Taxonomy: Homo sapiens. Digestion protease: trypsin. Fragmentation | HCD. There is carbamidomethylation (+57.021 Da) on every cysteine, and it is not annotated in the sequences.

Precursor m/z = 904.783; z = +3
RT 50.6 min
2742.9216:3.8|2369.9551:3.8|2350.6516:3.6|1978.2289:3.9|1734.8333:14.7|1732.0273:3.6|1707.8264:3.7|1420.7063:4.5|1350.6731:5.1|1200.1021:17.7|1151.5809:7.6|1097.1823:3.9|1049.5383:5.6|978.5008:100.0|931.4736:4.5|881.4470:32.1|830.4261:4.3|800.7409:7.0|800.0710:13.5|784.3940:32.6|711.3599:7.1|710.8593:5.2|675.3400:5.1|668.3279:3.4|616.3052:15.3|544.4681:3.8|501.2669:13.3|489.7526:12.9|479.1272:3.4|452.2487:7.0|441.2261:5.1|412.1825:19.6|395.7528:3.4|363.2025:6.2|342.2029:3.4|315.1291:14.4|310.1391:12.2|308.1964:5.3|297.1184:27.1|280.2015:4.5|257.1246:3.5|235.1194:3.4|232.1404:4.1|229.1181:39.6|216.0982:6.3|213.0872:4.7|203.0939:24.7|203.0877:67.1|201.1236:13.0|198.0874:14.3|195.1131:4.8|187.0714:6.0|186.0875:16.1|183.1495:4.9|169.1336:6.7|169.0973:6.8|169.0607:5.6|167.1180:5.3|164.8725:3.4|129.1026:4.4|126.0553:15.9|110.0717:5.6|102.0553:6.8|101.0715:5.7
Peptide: [Acetyl]-GSQPPLGSPLSREEGEAPPPAPASEGR (90%)
Modified residues: acetylation on the N-terminus
Chemical formula: C115H182N34O42
Theoretical neutral mass: 2711.3151 Da
Share of listed intensity explained: 51%
Cleavages seen: 9 of 26
Precursor neutral mass: 2711.327 Da
Fragment matches:
y2	232.1404
y6	616.3052
y8	784.3940
y9	881.4470
y9 2+	441.2261
y10	978.5008
y10 2+	489.7526
y11	1049.5383
y24 3+	800.0710
b2	187.0714
b3	315.1291
b4	412.1825
b17	1734.8333
y4-NH3 2+	216.0982
b2-H2O	169.0607
b3-H2O	297.1184
internal-PP-CO	167.1180
internal-AP	169.0973
internal-PP	195.1131
internal-LS	201.1236
internal-PPL	308.1964
internal-APPP	363.2025
internal-PPLGS	452.2487
imm(Q)	101.0715
imm(E)	102.0553